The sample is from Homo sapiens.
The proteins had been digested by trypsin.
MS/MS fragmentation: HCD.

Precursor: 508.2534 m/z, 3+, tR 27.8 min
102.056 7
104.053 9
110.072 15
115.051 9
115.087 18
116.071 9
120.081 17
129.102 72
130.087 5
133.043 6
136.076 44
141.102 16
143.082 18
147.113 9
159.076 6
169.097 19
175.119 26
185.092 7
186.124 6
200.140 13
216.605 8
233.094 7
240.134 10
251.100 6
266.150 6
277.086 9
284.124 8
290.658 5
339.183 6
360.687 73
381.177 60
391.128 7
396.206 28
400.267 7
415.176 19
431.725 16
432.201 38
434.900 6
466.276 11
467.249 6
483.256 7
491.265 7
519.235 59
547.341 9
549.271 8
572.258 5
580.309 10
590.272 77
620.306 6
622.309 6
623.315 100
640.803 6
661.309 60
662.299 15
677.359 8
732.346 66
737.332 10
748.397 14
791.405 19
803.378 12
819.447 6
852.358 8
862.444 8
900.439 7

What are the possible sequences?
(carb)-AKPPADPAAAASPC(cam)R
ID confidence: 0.99
Other possibilities: none

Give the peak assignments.
y_1 175.119 | y_3 432.201 | y_3++ 216.605 | y_4 519.235 | y_5 590.272 | y_6 661.309 | y_7 732.346 | y_8 803.378 | y_9 900.439 | y_13++ 640.803 | b_1 115.051 | b_6 623.315 | b_7++ 360.687 | b_8 791.405 | b_8++ 396.206 | b_9 862.444 | b_9++ 431.725 | y_3-NH3 415.176 | y_5-H2O 572.258 | b_5-NH3 491.265 | int. AA-CO 115.087 | int. PA-CO 141.102 | int. AA 143.082 | int. AS 159.076 | int. PA 169.097 | int. SP 185.092 | int. PAA 240.134 | int. PPA 266.150 | int. PAD 284.124 | int. PPAD 381.177 | int. PPADPA 549.271 | imm(C(cam)) 133.043

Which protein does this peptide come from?
Egl nine homolog 1 (EGLN1, Q9GZT9), residues 114 to 128.

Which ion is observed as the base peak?
The ion observed at m/z 623.315 is b_6. It represents the first 6 residues (AKPPAD), charge 1+.